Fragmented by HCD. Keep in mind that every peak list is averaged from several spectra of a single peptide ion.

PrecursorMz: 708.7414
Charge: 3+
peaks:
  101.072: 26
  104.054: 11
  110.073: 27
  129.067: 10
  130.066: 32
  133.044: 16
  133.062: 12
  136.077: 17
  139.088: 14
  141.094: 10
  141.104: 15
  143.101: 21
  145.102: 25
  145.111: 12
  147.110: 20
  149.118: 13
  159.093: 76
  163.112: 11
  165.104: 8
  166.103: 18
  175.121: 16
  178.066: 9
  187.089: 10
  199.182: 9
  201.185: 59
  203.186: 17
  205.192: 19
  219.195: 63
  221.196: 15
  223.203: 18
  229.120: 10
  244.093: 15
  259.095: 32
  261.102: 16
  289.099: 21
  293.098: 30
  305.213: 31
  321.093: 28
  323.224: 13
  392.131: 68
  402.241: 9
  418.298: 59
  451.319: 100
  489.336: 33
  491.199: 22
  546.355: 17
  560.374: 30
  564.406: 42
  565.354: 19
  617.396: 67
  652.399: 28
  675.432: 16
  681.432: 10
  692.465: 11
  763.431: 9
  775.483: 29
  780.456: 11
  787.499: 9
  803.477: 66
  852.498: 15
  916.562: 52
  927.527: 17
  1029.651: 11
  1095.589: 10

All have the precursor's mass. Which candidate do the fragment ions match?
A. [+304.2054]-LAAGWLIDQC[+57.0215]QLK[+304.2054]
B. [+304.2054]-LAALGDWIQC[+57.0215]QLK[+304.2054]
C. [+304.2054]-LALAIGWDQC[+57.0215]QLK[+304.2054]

Answer: A ([+304.2054]-LAAGWLIDQC[+57.0215]QLK[+304.2054]).

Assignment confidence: 0.99
Fragment annotation: 101.072: Imm-Q, 133.044: Imm-C(cam), 159.093: Imm-W, 305.213: whole tag, 418.298: b1, 451.319: y1, 489.336: b2, 560.374: b3, 564.406: y2, 617.396: b4, 675.432: y3-NH3, 692.465: y3, 775.483: a5, 803.477: b5, 852.498: y4, 916.562: b6, 1029.651: b7, 1095.589: y6